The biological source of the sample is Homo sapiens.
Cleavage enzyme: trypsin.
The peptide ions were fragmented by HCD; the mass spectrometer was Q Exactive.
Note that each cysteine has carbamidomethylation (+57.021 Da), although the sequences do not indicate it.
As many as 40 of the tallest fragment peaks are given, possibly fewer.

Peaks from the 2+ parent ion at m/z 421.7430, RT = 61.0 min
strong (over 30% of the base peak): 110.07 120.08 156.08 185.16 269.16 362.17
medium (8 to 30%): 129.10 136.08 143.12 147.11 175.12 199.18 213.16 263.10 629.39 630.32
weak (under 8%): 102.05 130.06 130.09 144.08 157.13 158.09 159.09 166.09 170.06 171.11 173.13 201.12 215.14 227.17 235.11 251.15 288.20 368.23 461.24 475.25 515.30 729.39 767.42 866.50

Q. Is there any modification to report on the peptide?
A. No modification to report.

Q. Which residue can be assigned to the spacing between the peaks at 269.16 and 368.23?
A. The spacing of 99.07 matches valine (V), whose residue mass is 99.07.

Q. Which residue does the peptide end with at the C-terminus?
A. Histidine, written H.

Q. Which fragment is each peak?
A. 156.08 y1; 269.16 y2; 368.23 y3; 515.30 y4; 630.32 y5; 729.39 y6; 213.16 b2; 475.25 b4; 251.15 y2-H2O; 185.16 a2; 235.11 int. DF-CO; 263.10 int. DF; 362.17 int. VDF; 461.24 int. VDFV; 110.07 H immonium; 120.08 F immonium

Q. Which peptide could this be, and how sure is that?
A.
  LVDFVIH: 99%

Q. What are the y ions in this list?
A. y1, y2, y3, y4, y5 and y6.